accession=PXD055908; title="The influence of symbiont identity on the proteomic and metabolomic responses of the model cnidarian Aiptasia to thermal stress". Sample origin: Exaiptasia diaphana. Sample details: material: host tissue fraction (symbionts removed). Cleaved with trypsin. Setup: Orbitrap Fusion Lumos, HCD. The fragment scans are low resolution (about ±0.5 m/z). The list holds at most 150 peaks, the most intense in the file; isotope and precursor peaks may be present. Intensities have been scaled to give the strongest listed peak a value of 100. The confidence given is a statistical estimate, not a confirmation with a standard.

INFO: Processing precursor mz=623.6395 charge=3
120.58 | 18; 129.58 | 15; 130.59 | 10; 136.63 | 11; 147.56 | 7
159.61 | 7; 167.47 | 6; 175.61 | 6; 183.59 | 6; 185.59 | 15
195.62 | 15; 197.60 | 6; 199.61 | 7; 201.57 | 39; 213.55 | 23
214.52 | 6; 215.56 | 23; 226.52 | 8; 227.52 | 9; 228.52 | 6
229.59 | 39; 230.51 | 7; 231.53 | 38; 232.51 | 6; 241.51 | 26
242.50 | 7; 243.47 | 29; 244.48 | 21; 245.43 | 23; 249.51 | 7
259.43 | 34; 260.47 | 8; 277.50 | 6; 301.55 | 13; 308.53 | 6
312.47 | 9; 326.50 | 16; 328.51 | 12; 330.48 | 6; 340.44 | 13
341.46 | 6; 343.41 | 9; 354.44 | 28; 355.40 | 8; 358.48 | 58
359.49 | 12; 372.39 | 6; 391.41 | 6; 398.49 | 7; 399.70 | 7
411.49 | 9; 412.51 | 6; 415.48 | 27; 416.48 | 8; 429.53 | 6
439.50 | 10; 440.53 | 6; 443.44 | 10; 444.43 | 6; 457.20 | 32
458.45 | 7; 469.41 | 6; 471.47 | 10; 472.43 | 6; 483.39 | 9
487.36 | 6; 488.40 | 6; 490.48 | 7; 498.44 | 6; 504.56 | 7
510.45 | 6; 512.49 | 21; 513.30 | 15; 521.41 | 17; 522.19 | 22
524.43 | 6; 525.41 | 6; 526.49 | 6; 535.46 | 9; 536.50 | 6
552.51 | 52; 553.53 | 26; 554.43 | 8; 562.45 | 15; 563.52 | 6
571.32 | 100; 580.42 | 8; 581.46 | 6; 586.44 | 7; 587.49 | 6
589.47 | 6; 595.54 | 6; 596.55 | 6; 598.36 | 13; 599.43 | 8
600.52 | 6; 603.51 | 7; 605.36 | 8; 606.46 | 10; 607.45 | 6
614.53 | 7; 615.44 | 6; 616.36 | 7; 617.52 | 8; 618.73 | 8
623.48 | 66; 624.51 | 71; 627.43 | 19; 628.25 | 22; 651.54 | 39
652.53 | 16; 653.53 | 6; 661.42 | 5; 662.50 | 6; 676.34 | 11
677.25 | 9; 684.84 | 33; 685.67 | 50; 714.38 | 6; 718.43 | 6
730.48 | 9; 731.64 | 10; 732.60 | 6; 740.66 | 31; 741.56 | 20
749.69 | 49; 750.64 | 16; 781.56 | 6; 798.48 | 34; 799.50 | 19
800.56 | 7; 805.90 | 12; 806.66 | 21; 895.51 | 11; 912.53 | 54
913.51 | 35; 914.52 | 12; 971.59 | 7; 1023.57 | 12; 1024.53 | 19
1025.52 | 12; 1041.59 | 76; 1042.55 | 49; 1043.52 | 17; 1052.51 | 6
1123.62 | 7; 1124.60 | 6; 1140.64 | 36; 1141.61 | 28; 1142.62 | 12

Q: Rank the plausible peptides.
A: EELEDIVENFVHNGPK
Confidence: confident, 99%
Alternatives: n/a

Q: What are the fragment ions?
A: 415.48 (y4); 552.51 (y5); 651.54 (y6); 326.50 (y6^2); 798.48 (y7); 912.53 (y8); 1041.59 (y9); 521.41 (y9^2); 1140.64 (y10); 627.43 (y11^2); 684.84 (y12^2); 749.69 (y13^2); 805.90 (y14^2); 259.43 (b2); 372.39 (b3); 616.36 (b5); 483.39 (b4-H2O); 598.36 (b5-H2O); 457.20 (y8^2 or y12^3); 416.48 (y4 M+1); 652.53 (y6 M+1); 799.50 (y7 M+1); 913.51 (y8 M+1); 1042.55 (y9 M+1); 1141.61 (y10 M+1)